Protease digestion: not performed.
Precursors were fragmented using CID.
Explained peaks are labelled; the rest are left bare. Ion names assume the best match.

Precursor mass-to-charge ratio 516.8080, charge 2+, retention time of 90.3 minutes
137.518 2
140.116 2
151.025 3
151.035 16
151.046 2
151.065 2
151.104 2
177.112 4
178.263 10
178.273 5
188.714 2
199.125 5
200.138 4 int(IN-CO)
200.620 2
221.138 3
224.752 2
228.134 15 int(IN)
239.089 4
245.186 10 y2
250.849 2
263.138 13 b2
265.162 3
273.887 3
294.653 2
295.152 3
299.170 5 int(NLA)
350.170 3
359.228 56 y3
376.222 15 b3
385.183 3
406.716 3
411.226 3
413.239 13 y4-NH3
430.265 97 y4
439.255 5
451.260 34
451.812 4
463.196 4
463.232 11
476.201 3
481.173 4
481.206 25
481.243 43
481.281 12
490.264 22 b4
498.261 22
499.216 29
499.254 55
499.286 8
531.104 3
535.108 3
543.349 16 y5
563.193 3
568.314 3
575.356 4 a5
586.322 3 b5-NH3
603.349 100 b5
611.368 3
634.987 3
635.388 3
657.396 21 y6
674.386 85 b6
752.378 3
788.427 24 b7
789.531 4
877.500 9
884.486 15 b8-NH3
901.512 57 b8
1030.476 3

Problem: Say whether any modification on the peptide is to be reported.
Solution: Nope.

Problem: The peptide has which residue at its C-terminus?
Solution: That is leucine or isoleucine (L/I).

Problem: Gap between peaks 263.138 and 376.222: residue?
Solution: The gap equals 113.084 and corresponds to leucine or isoleucine (L/I), which has a residue mass of 113.084.

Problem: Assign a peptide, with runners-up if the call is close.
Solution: VYINLANLI (prob. 99%)

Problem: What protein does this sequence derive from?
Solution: Protein O-mannosyl-transferase TMTC3 (TMTC3, Q6ZXV5), residues 530 to 538.

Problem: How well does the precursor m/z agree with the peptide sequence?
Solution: The m/z calculates to 516.8080, so the error is -0.1 ppm.

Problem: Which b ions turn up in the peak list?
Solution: b2, b3, b4, b5, b6, b7 and b8.

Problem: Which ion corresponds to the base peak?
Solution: Ion: b5. m/z: 603.349. Corresponds to the first 5 residues (VYINL), charge 1+.